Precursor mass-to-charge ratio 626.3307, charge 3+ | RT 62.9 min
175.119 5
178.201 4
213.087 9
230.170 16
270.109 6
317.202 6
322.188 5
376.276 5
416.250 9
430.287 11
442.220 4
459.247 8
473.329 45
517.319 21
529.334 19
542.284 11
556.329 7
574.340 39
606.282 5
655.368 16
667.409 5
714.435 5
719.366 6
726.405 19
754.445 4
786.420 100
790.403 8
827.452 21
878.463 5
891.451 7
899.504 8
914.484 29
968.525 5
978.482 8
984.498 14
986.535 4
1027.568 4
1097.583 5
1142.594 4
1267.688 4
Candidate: [TMT6plex]-SLSGPDLSTALM[Oxidation]HFR - confident
Mods: a TMT 6/10/11-plex tag on the N-terminus and oxidation on M12
Precursor error: -0.7 ppm
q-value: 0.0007
Protein: Microsomal glutathione S-transferase 1 (Mgst1, Q91VS7)
Organism: Mus musculus
Measured neutral mass: 1875.970 Da
Order not fixed by the main ion series: P5-D6
Fragment annotation:
- 175.119: y1
- 213.087: int. PD
- 230.170: intact tag
- 270.109: int. GPD
- 317.202: b1
- 322.188: y2
- 430.287: b2
- 442.220: y3-NH3
- 459.247: y3
- 517.319: b3
- 542.284: y4-CH4SO
- 556.329: b4-H2O
- 574.340: b4
- 606.282: y4
- 655.368: y5-CH4SO
- 719.366: y5
- 726.405: y6-CH4SO
- 786.420: b6
- 790.403: y6
- 827.452: y7-CH4SO
- 891.451: y7
- 899.504: b7
- 914.484: y8-CH4SO
- 968.525: b8-H2O
- 978.482: y8
- 986.535: b8
- 1027.568: y9-CH4SO
- 1142.594: y10-CH4SO

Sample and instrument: The sample was prepared from Mus musculus. Conditions of this sample: run type: fraction series; material: liver; genotype: Hlcs floxed; time: 24 h fasted; tmt mix: eGFP-injected control and iCre-injected Hlcs liver knockout; fraction: 9. Digestion was done with trypsin. The measurements used Orbitrap Fusion Lumos as the mass spectrometer and HCD for fragmentation.